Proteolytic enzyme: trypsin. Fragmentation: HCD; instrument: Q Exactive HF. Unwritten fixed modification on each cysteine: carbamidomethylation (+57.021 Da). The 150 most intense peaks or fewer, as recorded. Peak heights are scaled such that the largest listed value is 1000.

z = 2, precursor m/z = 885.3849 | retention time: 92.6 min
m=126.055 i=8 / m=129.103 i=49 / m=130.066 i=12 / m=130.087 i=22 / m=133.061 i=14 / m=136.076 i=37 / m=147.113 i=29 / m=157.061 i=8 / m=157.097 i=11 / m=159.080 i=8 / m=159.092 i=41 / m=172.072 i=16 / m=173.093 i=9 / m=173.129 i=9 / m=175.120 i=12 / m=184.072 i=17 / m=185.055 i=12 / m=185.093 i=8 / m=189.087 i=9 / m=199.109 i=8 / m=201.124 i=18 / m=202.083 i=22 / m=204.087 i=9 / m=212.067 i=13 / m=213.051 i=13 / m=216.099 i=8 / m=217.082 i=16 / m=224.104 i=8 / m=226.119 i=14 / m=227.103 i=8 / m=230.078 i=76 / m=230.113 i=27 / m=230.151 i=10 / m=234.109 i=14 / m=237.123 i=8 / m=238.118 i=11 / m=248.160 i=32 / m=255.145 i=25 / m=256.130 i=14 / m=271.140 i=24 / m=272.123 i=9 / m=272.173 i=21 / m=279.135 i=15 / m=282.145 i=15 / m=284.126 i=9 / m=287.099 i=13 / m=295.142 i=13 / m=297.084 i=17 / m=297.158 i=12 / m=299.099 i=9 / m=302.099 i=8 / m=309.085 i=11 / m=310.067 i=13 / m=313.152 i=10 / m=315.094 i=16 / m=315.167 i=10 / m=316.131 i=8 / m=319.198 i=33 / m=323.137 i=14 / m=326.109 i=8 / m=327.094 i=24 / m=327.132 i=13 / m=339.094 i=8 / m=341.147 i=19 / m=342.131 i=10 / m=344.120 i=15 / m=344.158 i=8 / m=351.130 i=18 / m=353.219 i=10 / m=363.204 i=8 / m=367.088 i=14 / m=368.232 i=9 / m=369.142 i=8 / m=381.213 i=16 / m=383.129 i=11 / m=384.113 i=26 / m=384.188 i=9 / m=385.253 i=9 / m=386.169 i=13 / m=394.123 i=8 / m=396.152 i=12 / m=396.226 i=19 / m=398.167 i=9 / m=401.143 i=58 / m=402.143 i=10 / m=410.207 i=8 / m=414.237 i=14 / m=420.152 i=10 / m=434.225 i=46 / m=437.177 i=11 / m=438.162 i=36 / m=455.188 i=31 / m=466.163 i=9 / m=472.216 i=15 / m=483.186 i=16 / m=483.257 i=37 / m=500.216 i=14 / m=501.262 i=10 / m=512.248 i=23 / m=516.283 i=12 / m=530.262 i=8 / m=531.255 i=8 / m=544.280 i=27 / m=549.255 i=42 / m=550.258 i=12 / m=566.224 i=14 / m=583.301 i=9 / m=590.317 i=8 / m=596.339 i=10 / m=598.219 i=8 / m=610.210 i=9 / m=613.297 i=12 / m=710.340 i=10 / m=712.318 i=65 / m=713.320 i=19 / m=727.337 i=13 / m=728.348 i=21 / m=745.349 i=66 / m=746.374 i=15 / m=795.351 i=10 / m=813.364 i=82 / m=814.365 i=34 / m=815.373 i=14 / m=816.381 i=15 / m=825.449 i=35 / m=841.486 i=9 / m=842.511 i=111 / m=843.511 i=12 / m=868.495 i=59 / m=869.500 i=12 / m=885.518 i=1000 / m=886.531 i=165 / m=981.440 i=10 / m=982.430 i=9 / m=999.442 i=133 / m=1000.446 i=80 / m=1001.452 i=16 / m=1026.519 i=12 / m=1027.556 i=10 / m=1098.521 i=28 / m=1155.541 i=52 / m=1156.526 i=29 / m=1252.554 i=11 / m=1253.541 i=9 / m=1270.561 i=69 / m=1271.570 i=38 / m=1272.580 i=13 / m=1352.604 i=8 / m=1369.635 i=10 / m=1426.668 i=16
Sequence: NDNGVDGVWTYDDATK, probability 99%
PTMs: none | Elemental formula: C75H108N20O30 | Calculated mass: 1768.7540 Da | Precursor mass error: +0.7 ppm | Share of listed intensity explained: 37% | Organism: Streptococcus sp. | Peptide ends: one end was not made by the enzyme | Residues whose order the peaks leave open: N1-D2
Fragment matches: y1 = 147.113 | y2 = 248.160 | y3 = 319.198 | y4 = 434.225 | y5 = 549.255 | y6 = 712.318 | y7 = 813.364 | y8 = 999.442 | y9 = 1098.521 | y10 = 1155.541 | y11 = 1270.561 | y12 = 1369.635 | y13 = 1426.668 | b2 = 230.078 | b3 = 344.120 | b4 = 401.143 | b5 = 500.216 | y1-H2O = 129.103 | y1-NH3 = 130.087 | y2-H2O = 230.151 | y7-H2O = 795.351 | y8-H2O = 981.440 | y8-NH3 = 982.430 | y11-H2O = 1252.554 | y11-NH3 = 1253.541 | y12-NH3 = 1352.604 | b2-H2O = 212.067 | b2-NH3 = 213.051 | b3-H2O = 326.109 | b3-NH3 = 327.094 | b4-H2O = 383.129 | b4-NH3 = 384.113 | b5-NH3 = 483.186 | b6-NH3 = 598.219 | a2 = 202.083 | a3 = 316.131 | a5 = 472.216 | internal GV = 157.097 | internal NG = 172.072 | internal AT = 173.093 | internal NGV = 271.140 | internal GVD = 272.123 | internal DNG = 287.099 | internal DDA = 302.099 | internal DNGV = 386.169 | internal YDD = 394.123 | internal WTYD = 566.224 | imm(Y) = 136.076 | imm(W) = 159.092 | b4 iso1 = 402.143 | y5 iso1 = 550.258 | y6 iso1 = 713.320 | y7 iso1 = 814.365 | y7 iso2 = 815.373 | y8 iso1 = 1000.446 | y8 iso2 = 1001.452 | y11 iso1 = 1271.570 | y11 iso2 = 1272.580